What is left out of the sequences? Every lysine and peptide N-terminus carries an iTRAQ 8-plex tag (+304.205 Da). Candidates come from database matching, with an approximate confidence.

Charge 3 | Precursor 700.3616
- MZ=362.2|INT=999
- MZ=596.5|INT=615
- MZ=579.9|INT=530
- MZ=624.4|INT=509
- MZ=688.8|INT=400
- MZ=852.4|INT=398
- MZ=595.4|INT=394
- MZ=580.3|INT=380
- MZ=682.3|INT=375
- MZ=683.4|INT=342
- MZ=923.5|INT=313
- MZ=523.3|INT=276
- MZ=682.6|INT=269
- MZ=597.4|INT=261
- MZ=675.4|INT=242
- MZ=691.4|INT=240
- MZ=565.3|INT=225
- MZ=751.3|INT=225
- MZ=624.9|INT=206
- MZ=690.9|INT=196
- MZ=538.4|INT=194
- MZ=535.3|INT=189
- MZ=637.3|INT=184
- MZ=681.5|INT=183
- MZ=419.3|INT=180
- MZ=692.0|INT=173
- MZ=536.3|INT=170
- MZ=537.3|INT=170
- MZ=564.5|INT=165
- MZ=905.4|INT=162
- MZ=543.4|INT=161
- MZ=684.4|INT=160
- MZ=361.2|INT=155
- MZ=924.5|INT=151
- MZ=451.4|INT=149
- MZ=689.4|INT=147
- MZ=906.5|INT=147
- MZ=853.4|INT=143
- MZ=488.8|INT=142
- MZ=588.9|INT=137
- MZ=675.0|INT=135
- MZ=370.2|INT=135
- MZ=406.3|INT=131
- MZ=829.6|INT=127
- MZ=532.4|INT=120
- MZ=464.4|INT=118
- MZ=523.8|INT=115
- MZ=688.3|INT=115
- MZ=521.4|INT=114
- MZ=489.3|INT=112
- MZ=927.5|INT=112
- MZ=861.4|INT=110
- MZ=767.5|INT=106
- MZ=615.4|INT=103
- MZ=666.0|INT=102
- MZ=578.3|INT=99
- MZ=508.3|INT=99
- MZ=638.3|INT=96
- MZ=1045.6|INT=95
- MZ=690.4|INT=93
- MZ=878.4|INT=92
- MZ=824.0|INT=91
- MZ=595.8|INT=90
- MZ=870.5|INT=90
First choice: NPVTIFSLATNEM[+15.9949]WR [firm]
Formula: C87[13C]7H147N24[15N]O27S | Precursor mass error: -9.3 ppm | Matched intensity: 28% | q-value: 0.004 | Source protein: Single-stranded DNA-binding protein, mitochondrial (Ssbp1, P28042) | Protein's organism: Rattus norvegicus
What each peak is: 361.2: y2 | 508.3: y3 | 637.3: y4 | 751.3: y5 | 852.4: y6 | 923.5: y7 | 419.3: b1 | 615.4: b3 | 829.6: b5 | 532.4: b7 2+ | 588.9: b8 2+ | 624.4: b9 2+ | 675.0: b10 2+ | 1045.6: b7-H2O | 579.9: b8-H2O 2+ | 638.3: y4 13C | 853.4: y6 13C | 924.5: y7 13C

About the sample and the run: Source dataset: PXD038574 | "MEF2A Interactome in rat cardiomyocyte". Species of origin: Rattus norvegicus. Recorded for this sample: strain: Sprague Dawley; material: primary neonatal cardiomyocytes; treatment: anti-Flag immunoprecipitation; medium: DMEM/F12 with 10% fetal bovine serum; mixed conditions: 3 Flag-MEF2A transfected and 3 non-transfected control IPs. Proteins were subjected to digestion with trypsin. Fragment spectra were generated by CID and measured on Orbitrap Fusion. Expect fragment mass errors of up to 0.5 m/z.